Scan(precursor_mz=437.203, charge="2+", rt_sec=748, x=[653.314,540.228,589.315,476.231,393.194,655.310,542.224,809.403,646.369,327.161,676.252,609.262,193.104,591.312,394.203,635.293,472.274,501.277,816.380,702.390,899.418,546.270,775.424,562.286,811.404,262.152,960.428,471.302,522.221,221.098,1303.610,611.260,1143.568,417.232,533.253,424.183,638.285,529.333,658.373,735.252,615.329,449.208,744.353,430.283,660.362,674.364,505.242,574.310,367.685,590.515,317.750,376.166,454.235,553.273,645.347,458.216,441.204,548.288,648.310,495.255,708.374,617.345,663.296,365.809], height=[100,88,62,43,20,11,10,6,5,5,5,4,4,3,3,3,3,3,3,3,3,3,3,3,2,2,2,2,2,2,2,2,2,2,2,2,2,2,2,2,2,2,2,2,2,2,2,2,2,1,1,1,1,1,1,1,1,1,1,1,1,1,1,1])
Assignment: GYIM[+15.9949]MSR
P(correct): 0.99
Formula: C36H60N10O11S2 | Monoisotopic mass: 872.3884 Da | Backbone bonds with an ion: 5 of 6 | Stretches of unproven order: S6-R7
Peak labels:
mz,ion
262.152,y2
327.161,y5^2
376.166,y3-17
393.194,y3
476.231,y4-64
522.221,y4-18
540.228,y4
589.315,y5-64
635.293,b6-64
653.314,y5
816.380,y6

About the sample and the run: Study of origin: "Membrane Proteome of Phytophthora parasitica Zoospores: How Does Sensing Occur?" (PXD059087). The biological material was derived from Phytophthora nicotianae. Sample details: material: zoospore flagella membrane fraction; time: zoospore stage; medium: V8 liquid medium, then 2% water agar for 7 days, zoospores released in water; extract: membrane-enriched (Mem-PER), SDS-PAGE gel band in-gel tryptic digest. The proteins underwent trypsin digestion. The spectra were recorded on timsTOF Pro.